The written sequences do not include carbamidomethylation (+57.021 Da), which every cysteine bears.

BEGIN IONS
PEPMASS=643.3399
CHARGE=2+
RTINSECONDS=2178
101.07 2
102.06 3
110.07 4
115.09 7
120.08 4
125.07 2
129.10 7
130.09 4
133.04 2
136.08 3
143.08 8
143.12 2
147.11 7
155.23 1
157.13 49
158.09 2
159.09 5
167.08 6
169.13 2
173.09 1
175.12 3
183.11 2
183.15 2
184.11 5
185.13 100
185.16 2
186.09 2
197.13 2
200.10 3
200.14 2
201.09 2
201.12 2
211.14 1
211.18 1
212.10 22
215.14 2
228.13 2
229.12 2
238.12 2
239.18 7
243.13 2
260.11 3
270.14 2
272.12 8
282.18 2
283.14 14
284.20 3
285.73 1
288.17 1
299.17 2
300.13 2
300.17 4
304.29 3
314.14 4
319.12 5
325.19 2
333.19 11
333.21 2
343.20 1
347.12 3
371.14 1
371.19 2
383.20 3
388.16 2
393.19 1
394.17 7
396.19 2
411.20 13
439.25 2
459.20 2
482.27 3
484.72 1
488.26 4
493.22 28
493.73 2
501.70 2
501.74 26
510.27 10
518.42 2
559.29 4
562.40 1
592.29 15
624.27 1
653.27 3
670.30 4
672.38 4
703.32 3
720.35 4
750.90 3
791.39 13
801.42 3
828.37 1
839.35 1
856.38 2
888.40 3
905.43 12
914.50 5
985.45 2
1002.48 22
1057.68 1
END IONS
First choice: IAVPNAQVCWK 99%
Mods: only the fixed ones; Molecular formula: C58H92N16O15S; Theoretical neutral mass: 1284.6649 Da; Error: +0.3 ppm; Share of listed intensity explained: 72%; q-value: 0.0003
What each peak is: y1 147.11, y2 333.19, y3 493.22, y4 592.29, y5 720.35, y6 791.39, y7 905.43, y8 1002.48, y8^2+ 501.74, b2 185.13, b3 284.20, y1-H2O 129.10, y1-NH3 130.09, y5-NH3 703.32, y7-NH3 888.40, y8-NH3 985.45, a2 157.13, int. NA-CO 158.09, int. VP-CO 169.13, int. PN-CO 184.11, int. NA 186.09, int. VP 197.13, int. AQ 200.10, int. QV-CO 200.14, int. PN 212.10, int. QV 228.13, int. VC 260.11, int. PNA 283.14, int. AQV 299.17, int. NAQ 314.14, int. CW-CO 319.12, int. CW 347.12, int. QVC 388.16, int. PNAQ 411.20, int. AQVC 459.20, int. PNAQV 510.27, int. PNAQVC 670.30, imm(Q) 101.07, imm(C(cam)) 133.04, imm(W) 159.09

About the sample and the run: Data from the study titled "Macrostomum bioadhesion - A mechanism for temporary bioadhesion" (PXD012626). Taxonomy: Macrostomum lignano. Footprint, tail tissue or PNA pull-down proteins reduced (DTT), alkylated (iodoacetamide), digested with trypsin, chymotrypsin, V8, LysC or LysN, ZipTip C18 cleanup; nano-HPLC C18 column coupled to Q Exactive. Sample details: strain: DV1. Cleaved with trypsin. Mass spectrometer: Q Exactive. Fragmentation method: HCD.